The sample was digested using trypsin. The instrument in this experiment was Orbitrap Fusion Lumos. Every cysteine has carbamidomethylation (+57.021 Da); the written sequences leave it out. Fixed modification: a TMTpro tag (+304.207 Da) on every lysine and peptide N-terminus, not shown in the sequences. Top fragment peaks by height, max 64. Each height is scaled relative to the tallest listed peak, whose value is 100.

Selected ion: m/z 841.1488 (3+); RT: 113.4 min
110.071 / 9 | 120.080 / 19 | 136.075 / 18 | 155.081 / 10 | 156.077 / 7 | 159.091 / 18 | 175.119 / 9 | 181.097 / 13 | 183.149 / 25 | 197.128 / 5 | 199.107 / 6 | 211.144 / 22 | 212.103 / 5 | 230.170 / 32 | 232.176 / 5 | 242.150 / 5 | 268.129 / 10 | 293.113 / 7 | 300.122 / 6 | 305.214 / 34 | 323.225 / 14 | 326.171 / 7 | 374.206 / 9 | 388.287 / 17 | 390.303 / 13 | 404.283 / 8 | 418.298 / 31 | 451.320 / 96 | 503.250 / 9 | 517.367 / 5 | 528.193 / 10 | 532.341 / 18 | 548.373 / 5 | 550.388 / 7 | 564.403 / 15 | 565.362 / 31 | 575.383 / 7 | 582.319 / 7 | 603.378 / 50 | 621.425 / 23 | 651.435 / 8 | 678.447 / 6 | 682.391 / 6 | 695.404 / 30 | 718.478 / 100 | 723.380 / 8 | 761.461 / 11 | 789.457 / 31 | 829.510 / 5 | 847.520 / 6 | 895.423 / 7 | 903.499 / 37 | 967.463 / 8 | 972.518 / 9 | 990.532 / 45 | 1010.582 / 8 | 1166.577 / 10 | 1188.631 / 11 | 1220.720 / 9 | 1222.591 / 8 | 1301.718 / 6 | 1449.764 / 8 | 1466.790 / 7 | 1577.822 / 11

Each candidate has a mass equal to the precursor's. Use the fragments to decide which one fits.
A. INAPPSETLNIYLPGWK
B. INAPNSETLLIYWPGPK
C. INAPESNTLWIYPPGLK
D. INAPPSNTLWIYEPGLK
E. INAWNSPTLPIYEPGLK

Pick E, INAWNSPTLPIYEPGLK. Totals of matched b and y ions: 4 for A, 5 for B, 7 for C, 9 for D and 15 for E.

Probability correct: 99%
Fragment ions: 136.08 = imm. Y | 155.08 = internal PG | 159.09 = imm. W | 181.10 = internal PT-H2O | 183.15 = internal LP-CO | 199.11 = internal PT | 211.14 = internal LP | 293.11 = internal YE | 305.21 = tag ion | 374.21 = internal PIY | 390.30 = a1 | 418.30 = b1 | 451.32 = y1 | 503.25 = internal PIYE | 532.34 = b2 | 564.40 = y2 | 575.38 = a3 | 603.38 = b3 | 621.43 = y3 | 718.48 = y4 | 761.46 = a4 | 789.46 = b4 | 829.51 = y5-H2O | 847.52 = y5 | 903.50 = b5 | 972.52 = b6-H2O | 990.53 = b6 | 1010.58 = y6 | 1188.63 = b8 | 1220.72 = y8 | 1301.72 = b9